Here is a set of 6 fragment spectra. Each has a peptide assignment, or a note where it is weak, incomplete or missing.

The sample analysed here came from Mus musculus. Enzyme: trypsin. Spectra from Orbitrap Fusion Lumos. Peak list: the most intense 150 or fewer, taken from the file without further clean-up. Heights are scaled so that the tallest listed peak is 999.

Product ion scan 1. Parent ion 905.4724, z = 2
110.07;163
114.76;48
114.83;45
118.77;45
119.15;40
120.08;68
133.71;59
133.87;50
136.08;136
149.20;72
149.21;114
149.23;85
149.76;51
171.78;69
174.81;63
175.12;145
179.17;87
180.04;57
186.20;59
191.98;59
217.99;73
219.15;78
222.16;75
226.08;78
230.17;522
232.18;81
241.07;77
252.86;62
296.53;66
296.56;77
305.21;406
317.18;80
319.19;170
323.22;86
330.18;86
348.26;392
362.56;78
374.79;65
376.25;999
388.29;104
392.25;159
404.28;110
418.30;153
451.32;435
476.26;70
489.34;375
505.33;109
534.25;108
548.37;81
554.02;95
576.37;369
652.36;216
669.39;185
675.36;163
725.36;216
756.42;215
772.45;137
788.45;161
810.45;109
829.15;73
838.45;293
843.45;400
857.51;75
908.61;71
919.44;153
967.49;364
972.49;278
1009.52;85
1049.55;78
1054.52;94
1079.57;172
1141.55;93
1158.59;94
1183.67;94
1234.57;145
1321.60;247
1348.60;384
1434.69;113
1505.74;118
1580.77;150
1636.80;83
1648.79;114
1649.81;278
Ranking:
- [+304.2071]-ALSC[+45.9877]LESSW[+31.9898]K[+304.2071], probability 40%
Interpreted peaks: 305.21 (whole tag), 348.26 (a1), 376.25 (b1), 451.32 (y1), 489.34 (b2), 548.37 (a3), 576.37 (b3), 652.36 (y2-NH3), 669.39 (y2), 725.36 (b4), 756.42 (y3), 810.45 (a5), 838.45 (b5), 843.45 (y4), 967.49 (b6), 972.49 (y5), 1054.52 (b7), 1141.55 (b8), 1234.57 (y7), 1321.60 (y8), 1434.69 (y9)

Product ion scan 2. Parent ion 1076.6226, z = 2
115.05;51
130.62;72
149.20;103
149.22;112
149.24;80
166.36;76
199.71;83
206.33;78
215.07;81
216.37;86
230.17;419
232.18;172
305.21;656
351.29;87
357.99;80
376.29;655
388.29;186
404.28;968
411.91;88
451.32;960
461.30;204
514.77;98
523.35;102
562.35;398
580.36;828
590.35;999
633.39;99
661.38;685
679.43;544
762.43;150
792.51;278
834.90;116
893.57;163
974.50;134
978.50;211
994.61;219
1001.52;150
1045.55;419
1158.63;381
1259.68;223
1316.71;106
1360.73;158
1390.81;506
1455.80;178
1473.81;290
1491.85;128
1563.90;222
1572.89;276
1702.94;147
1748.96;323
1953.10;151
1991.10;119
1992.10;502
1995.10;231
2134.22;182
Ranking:
- [TMTpro]-VGEATE[Dehydrated]TALTTLVEK[TMTpro], probability 70%
- [TMTpro]-VGEATET[Dehydrated]ALTTLVEK[TMTpro], probability 15%
These differ only in where the modification sits.
Source protein: Sarcoplasmic/endoplasmic reticulum calcium ATPase 1 (Atp2a1, Q8R429)
Interpreted peaks (first sequence): 305.21 (whole tag), 376.29 (a1), 404.28 (b1), 451.32 (y1), 461.30 (b2), 562.35 (a3), 580.36 (y2), 590.35 (b3), 633.39 (a4), 661.38 (b4), 679.43 (y3), 762.43 (b5), 792.51 (y4), 893.57 (y5), 994.61 (y6), 1045.55 (b8), 1158.63 (b9), 1259.68 (b10), 1360.73 (b11), 1390.81 (y10), 1455.80 (b12-H2O), 1473.81 (b12), 1491.85 (y11), 1572.89 (b13), 1748.96 (y14)

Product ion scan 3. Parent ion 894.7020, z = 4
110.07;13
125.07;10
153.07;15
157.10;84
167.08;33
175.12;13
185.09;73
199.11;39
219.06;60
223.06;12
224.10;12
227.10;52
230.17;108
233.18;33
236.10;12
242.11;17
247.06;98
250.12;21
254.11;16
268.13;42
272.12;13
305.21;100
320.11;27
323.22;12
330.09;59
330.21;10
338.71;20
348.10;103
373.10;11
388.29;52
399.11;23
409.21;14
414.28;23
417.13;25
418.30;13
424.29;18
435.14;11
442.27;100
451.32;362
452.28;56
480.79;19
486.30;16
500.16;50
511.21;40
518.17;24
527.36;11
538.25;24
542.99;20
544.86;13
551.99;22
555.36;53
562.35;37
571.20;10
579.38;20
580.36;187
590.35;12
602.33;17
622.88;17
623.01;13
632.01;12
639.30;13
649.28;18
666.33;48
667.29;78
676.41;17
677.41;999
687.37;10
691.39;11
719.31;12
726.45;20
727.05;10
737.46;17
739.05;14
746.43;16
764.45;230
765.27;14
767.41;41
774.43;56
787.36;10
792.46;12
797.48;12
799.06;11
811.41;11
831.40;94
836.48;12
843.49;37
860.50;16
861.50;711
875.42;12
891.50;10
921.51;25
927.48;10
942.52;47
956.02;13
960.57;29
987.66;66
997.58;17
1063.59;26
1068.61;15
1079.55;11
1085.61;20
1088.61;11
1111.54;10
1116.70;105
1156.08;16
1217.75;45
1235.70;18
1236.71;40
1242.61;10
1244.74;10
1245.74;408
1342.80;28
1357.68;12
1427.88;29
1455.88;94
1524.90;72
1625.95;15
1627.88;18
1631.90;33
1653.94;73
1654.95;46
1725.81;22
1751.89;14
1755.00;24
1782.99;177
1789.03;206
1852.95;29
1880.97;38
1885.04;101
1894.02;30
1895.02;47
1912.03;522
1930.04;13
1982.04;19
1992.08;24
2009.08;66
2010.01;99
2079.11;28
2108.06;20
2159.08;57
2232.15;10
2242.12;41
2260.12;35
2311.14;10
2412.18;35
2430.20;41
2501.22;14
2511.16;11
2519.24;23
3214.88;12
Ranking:
- [+304.2071]-HIK[+304.2071]EEPLS[+79.9663]EEEPC[+45.9877]TSTAVPSPEK[+304.2071], probability 90%
Source protein: Nucleolar protein 58 (Nop58, Q6DFW4)
Interpreted peaks: 110.07 (H immonium), 157.10 (internal-PS-CO), 167.08 (internal-PS-H2O), 185.09 (internal-PS), 199.11 (internal-EP-CO), 219.06 (internal-PC[+45.9877]-CO), 227.10 (internal-EP), 247.06 (internal-PC[+45.9877]), 305.21 (whole tag), 330.09 (internal-PC[+45.9877]T-H2O), 330.21 (y3-H2O++), 348.10 (internal-PC[+45.9877]T), 414.28 (a1), 435.14 (internal-PC[+45.9877]TS), 442.27 (b1), 451.32 (y1), 480.79 (y6++), 527.36 (a2), 555.36 (b2), 562.35 (y2-H2O), 580.36 (y2), 677.41 (y3), 691.39 (internal-K[+304.2071]EE), 746.43 (y4-H2O), 764.45 (y4), 765.27 (internal-PLS[+79.9663]EEE), 843.49 (y5-H2O), 861.50 (y5), 960.57 (y6), 987.66 (b3), 1079.55 (b13-H3PO4++), 1116.70 (b4), 1217.75 (a5), 1245.74 (b5), 1342.80 (b6), 1357.68 (b19-H3PO4++), 1427.88 (a7), 1455.88 (b7), 1524.90 (b8-H3PO4), 1653.94 (b9-H3PO4), 1654.95 (b9-H3PO4 iso1), 1782.99 (b10-H3PO4), 1880.97 (b10), 1912.03 (b11-H3PO4), 2009.08 (b12-H3PO4), 2010.01 (b11)

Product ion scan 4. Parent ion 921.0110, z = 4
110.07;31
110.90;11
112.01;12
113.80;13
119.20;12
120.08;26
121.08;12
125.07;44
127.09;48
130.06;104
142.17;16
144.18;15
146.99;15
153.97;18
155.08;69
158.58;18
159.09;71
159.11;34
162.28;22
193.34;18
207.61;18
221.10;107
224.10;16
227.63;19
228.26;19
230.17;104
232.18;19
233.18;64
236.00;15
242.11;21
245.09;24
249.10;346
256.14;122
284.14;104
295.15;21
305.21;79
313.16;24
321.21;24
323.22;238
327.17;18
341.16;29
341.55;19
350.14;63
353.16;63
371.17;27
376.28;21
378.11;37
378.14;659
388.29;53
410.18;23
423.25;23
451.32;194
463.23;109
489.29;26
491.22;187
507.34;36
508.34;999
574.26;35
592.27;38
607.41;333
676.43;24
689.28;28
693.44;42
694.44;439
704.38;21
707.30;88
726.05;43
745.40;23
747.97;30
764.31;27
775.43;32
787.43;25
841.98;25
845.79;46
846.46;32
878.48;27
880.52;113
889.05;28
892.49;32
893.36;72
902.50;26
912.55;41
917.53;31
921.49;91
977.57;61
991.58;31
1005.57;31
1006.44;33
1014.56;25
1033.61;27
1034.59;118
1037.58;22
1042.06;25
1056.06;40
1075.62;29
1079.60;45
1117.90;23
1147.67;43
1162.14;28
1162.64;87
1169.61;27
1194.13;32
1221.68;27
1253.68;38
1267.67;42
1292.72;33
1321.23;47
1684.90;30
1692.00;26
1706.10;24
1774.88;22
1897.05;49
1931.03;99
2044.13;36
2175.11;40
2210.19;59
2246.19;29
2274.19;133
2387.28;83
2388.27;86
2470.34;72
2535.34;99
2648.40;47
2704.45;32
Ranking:
- [TMTpro]-Q[Ammonia-loss]HEITDGEITSK[TMTpro]PM[Oxidation]VLFLGPWSVGK[TMTpro], probability 45%
- [TMTpro]-Q[Ammonia-loss]HEITDGEITSK[TMTpro]P[Oxidation]MVLFLGPWSVGK[TMTpro], probability 20%
These differ only in where the modification sits.
Interpreted peaks (first sequence): 110.07 (H immonium), 120.08 (F immonium), 159.09 (W immonium), 305.21 (whole tag), 341.16 (internal-GPW), 353.16 (internal-PWS-H2O), 371.17 (internal-PWS), 451.32 (y1), 489.29 (y6++), 508.34 (y2), 607.41 (y3), 676.43 (y4-H2O), 694.44 (y4), 880.52 (y5), 977.57 (y6), 1034.59 (y7), 1147.67 (y8), 1194.13 (b16++), 1267.67 (b17++), 1931.03 (b12), 2175.11 (b14), 2210.19 (b15-CH4SO), 2246.19 (a15), 2274.19 (b15), 2387.28 (b16), 2388.27 (b16 iso1), 2470.34 (b17-CH4SO), 2704.45 (b19)

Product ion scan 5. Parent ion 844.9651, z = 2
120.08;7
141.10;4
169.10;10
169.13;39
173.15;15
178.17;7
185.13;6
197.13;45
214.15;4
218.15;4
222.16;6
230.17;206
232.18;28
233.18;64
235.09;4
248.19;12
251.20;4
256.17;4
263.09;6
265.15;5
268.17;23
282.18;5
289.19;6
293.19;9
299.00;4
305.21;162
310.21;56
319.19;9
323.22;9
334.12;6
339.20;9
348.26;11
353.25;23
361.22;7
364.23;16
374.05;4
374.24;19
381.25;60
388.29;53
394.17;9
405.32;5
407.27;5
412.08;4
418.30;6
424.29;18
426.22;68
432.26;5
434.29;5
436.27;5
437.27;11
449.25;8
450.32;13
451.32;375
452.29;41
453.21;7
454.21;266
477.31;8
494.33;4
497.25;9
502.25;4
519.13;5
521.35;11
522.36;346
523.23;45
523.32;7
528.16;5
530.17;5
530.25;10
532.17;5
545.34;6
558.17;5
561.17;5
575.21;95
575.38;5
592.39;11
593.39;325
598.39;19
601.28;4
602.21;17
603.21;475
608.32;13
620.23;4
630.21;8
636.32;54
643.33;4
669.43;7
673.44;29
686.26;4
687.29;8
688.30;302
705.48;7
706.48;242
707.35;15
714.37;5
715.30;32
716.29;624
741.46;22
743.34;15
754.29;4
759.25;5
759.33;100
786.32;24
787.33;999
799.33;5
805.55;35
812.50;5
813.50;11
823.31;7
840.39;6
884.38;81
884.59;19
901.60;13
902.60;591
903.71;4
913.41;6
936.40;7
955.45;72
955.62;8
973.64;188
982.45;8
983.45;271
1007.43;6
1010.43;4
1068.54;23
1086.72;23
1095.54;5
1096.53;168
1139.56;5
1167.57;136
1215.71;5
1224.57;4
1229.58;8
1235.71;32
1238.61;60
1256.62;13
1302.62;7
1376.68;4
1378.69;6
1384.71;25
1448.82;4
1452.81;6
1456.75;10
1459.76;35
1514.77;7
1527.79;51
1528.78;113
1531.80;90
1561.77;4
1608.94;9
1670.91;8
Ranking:
- [+304.2071]-C[+45.9877]C[+45.9877]IAPVLAAK[+304.2071], probability 90%
Interpreted peaks: 141.10 (internal-AP-CO), 169.10 (internal-AP), 169.13 (internal-PV-CO), 185.13 (internal-IA), 197.13 (internal-PV), 235.09 (internal-C[+45.9877]I-CO), 256.17 (internal-LAA), 263.09 (internal-C[+45.9877]I), 268.17 (internal-APV), 282.18 (internal-IAP), 305.21 (whole tag), 310.21 (internal-PVL), 334.12 (internal-C[+45.9877]IA), 381.25 (internal-IAPV), 426.22 (a1), 434.29 (y1-NH3), 451.32 (y1), 452.29 (internal-PVLAA), 454.21 (b1), 522.36 (y2), 575.21 (a2), 575.38 (y3-H2O), 593.39 (y3), 603.21 (b2), 688.30 (a3), 706.48 (y4), 716.29 (b3), 759.33 (a4), 787.33 (b4), 805.55 (y5), 884.38 (b5), 902.60 (y6), 955.45 (a6), 973.64 (y7), 983.45 (b6), 1068.54 (a7), 1086.72 (y8), 1096.53 (b7), 1167.57 (b8), 1235.71 (y9), 1238.61 (b9)

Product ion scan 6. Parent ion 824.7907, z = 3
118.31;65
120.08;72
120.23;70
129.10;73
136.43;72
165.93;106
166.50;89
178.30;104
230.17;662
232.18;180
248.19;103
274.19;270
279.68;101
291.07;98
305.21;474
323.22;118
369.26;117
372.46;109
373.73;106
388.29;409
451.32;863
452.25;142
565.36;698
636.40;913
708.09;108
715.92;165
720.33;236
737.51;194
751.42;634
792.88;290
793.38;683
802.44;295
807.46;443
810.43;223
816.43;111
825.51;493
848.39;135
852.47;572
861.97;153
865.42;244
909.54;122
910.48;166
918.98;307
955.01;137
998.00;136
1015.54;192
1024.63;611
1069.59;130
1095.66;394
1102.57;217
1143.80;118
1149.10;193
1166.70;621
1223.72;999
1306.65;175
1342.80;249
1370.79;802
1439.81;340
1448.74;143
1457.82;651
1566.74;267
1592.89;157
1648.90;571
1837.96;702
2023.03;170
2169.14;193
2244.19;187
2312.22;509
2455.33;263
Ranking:
- [TMTpro]-K[TMTpro]TGQ[Deamidated]AAGFSYTDANK[TMTpro], probability 95%
Source protein: Cytochrome c, somatic (Cycs, P62897)
Interpreted peaks: 120.08 (F immonium), 305.21 (whole tag), 369.26 (b1++), 451.32 (y1), 565.36 (y2), 636.40 (y3), 737.51 (b1), 751.42 (y4), 852.47 (y5), 910.48 (b12-NH3++), 918.98 (b12++), 1015.54 (y6), 1024.63 (b4), 1095.66 (b5), 1102.57 (y7), 1166.70 (b6), 1223.72 (b7), 1306.65 (y9), 1342.80 (a8), 1370.79 (b8), 1439.81 (b9-H2O), 1448.74 (y11), 1457.82 (b9)